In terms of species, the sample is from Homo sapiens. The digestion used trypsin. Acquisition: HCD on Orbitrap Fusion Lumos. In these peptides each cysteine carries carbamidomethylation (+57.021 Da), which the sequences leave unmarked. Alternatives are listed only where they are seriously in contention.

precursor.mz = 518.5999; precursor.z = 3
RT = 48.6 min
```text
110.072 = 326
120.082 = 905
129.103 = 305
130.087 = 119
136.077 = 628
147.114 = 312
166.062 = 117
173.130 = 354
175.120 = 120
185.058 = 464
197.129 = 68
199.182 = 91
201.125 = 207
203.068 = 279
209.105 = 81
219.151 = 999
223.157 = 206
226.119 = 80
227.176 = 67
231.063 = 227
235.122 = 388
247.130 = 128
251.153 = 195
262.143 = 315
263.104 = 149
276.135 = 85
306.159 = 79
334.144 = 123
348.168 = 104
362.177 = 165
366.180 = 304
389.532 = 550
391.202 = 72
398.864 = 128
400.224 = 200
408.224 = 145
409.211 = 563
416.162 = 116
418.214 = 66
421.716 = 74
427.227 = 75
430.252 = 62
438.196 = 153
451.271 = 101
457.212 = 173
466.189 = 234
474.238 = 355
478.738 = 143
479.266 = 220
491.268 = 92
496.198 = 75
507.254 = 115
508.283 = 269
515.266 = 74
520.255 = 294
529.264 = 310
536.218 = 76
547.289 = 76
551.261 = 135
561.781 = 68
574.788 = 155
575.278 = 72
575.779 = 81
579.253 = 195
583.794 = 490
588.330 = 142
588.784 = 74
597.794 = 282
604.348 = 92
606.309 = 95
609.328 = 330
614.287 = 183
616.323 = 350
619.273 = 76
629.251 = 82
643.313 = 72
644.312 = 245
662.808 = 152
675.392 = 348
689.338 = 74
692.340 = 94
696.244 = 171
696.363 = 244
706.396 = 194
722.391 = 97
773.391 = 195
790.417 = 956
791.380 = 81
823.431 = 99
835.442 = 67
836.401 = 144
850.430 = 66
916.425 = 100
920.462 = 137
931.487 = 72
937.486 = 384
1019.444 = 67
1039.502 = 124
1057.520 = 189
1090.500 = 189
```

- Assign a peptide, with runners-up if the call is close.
  1. HIDIHPENTHILD - 99%

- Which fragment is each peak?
  247.130 [y2]; 251.153 [b2]; 366.180 [b3]; 479.266 [b4]; 616.323 [b5]; 421.716 [b7++]; 478.738 [b8++]; 1057.520 [b9]; 529.264 [b9++]; 597.794 [b10++]; 920.462 [y8-H2O]; 643.313 [y11-H2O++]; 348.168 [b3-H2O]; 1039.502 [b9-H2O]; 520.255 [b9-H2O++]; 588.784 [b10-H2O++]; 223.157 [a2]; 451.271 [a4]; 588.330 [a5]; 110.072 [imm(H)]

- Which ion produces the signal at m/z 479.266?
  The peak at m/z 479.266 is b4: the first 4 residues (HIDI), charge 1+.

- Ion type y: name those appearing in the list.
  y2.

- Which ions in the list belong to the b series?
  b2, b3, b4, b5, b7, b8, b9 and b10.

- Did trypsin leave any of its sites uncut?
  None.